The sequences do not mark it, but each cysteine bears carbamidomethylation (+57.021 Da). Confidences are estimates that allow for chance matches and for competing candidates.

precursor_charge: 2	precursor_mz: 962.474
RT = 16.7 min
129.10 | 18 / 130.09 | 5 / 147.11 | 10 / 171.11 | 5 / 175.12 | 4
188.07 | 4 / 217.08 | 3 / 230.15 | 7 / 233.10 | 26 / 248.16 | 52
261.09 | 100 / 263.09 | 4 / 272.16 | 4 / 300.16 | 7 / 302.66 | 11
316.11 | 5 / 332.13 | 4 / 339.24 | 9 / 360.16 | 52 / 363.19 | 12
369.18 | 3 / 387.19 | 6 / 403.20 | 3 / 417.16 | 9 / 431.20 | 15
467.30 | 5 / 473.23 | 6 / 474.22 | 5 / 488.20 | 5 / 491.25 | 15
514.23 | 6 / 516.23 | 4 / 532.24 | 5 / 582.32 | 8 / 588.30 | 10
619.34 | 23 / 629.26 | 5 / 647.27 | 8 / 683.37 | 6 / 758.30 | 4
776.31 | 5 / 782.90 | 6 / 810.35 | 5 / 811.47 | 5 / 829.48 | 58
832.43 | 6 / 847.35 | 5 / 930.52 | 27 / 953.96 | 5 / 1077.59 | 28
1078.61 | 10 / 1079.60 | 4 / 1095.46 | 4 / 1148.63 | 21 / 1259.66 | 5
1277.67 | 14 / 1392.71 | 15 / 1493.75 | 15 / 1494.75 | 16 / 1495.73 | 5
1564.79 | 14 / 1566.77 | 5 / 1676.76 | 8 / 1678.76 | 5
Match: MEVATDEAFTPIKQDTK (0.99)
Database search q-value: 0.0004; Protein match: inorganic diphosphatase (LOC100829807, I1IET3); Precursor neutral mass: 1922.933 Da; Residues the ladder does not order: M1-E2, P11-I12
Peak labels:
129.10 | 18 y1-H2O / 130.09 | 5 y1-NH3 / 147.11 | 10 y1 / 171.11 | 5 int(VA) / 175.12 | 4 none
188.07 | 4 none / 217.08 | 3 int(TD) / 230.15 | 7 y2-H2O / 233.10 | 26 a2 / 248.16 | 52 y2
261.09 | 100 b2 / 263.09 | 4 none / 272.16 | 4 int(VAT) / 300.16 | 7 int(EVA) / 302.66 | 11 none
316.11 | 5 int(DEA) / 332.13 | 4 none / 339.24 | 9 int(PIK) / 360.16 | 52 b3 / 363.19 | 12 y3
369.18 | 3 none / 387.19 | 6 int(VATD) / 403.20 | 3 a4 / 417.16 | 9 int(ATDE) / 431.20 | 15 b4
467.30 | 5 int(PIKQ) / 473.23 | 6 y4-H2O / 474.22 | 5 y4-NH3 / 488.20 | 5 none / 491.25 | 15 y4
514.23 | 6 b5-H2O / 516.23 | 4 none / 532.24 | 5 b5 / 582.32 | 8 int(PIKQD) / 588.30 | 10 none
619.34 | 23 y5 / 629.26 | 5 b6-H2O / 647.27 | 8 b6 / 683.37 | 6 int(PIKQDT) / 758.30 | 4 b7-H2O
776.31 | 5 b7 / 782.90 | 6 y14²⁺ / 810.35 | 5 none / 811.47 | 5 y7-H2O / 829.48 | 58 y7
832.43 | 6 y15²⁺ / 847.35 | 5 b8 / 930.52 | 27 y8 / 953.96 | 5 parent-NH3²⁺ / 1077.59 | 28 y9
1078.61 | 10 none / 1079.60 | 4 none / 1095.46 | 4 b10 / 1148.63 | 21 y10 / 1259.66 | 5 y11-H2O
1277.67 | 14 y11 / 1392.71 | 15 y12 / 1493.75 | 15 y13 / 1494.75 | 16 y13 13C / 1495.73 | 5 none
1564.79 | 14 y14 / 1566.77 | 5 none / 1676.76 | 8 none / 1678.76 | 5 none

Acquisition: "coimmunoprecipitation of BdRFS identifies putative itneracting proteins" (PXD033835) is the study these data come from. Source species: Brachypodium distachyon. Conditions of this sample: material: leaf; health: healthy; extract: co-immunoprecipitation eluate, in-gel trypsin digest. The digesting enzyme was trypsin. Which instrument and fragmentation? Q Exactive HF and HCD.